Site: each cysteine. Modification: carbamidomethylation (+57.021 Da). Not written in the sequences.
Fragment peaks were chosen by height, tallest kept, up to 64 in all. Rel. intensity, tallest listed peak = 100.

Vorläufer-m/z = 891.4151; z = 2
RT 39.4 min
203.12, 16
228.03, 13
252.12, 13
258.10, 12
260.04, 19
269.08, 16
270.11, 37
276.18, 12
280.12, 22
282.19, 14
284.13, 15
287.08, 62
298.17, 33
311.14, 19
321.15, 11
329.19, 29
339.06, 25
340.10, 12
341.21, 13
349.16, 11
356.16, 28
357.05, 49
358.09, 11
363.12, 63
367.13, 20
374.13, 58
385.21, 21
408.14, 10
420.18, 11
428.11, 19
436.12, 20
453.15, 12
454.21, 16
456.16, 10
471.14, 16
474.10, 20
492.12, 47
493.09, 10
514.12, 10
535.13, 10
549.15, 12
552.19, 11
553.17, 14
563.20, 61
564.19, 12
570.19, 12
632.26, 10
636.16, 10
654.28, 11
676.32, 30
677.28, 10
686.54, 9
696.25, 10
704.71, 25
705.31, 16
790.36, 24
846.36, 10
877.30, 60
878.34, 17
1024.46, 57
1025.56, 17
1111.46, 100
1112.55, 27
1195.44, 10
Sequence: NGDSPVTSFSNLAESEK 0.99
Modifications: none | Formula: C74H116N20O31 | Calculated mass: 1780.8115 Da | Matched intensity: 63% | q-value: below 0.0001 | Protein's organism: Bacillus subtilis | Precursor neutral mass: 1780.816 Da
Assignments: 258.10: y2-H2O, 269.08: b3-H2O, 270.11: b3-NH3, 276.18: y2, 287.08: b3, 356.16: b4-H2O, 357.05: b4-NH3, 358.09: b4-NH3 isotope, 363.12: y3, 374.13: b4, 453.15: b5-H2O, 454.21: b5-NH3, 471.14: b5, 492.12: y4, 493.09: y4 isotope, 552.19: b6-H2O, 553.17: b6-NH3, 563.20: y5, 564.19: y5 isotope, 570.19: b6, 654.28: b7-NH3, 676.32: y6, 677.28: y6 isotope, 790.36: y7, 877.30: y8, 878.34: y8 isotope, 1024.46: y9, 1025.56: y9 isotope, 1111.46: y10, 1112.55: y10 isotope

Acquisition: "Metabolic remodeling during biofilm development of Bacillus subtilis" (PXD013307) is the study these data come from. The sample was prepared from Bacillus subtilis subsp. subtilis NCIB 3610 = ATCC 6051 = DSM 10. Recorded for this sample: strain: NCIB 3610; material: pellicle biofilm cells; time: 28 h. The proteins had been digested by trypsin. Fragmentation type: HCD. Fragment masses are of low resolution, good to about 0.5 m/z.